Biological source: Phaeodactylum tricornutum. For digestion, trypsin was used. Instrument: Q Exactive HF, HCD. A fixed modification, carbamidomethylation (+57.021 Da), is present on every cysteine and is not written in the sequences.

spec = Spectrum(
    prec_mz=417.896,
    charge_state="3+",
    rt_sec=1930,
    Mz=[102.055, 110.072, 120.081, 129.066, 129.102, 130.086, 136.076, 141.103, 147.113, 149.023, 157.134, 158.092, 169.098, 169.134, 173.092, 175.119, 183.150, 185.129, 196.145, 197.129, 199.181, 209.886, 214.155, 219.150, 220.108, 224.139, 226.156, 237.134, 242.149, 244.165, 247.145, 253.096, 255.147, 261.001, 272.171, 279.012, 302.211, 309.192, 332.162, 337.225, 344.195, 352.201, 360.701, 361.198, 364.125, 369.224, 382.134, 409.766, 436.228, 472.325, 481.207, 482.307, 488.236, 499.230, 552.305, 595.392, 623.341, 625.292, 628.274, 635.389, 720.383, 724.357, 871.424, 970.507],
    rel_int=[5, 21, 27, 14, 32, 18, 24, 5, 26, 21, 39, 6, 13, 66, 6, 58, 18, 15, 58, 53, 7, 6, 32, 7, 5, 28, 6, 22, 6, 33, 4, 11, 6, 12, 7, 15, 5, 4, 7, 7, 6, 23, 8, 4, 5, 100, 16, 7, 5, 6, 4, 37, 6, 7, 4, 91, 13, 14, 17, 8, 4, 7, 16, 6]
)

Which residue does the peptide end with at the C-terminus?
Residue: lysine (K).

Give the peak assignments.
147.113 is y1; 244.165 is y2; 488.236 is y4; 625.292 is y5; 724.357 is y6; 871.424 is y7; 970.507 is y8; 185.129 is b2; 129.102 is y1-H2O; 130.086 is y1-NH3; 226.156 is y2-H2O; 157.134 is a2; 102.055 is immonium E; 110.072 is immonium H; 120.081 is immonium F

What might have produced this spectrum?
LAPVFVHDEPK (secure)

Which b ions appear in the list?
b2.

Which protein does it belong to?
Hypoxanthine phosphoribosyltransferase (PHATRDRAFT_35566, B7FYM2), residues 11 to 21.

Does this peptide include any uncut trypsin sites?
No missed sites.

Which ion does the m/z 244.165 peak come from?
m/z 244.165 is y2: the last 2 residues (PK), charge 1+.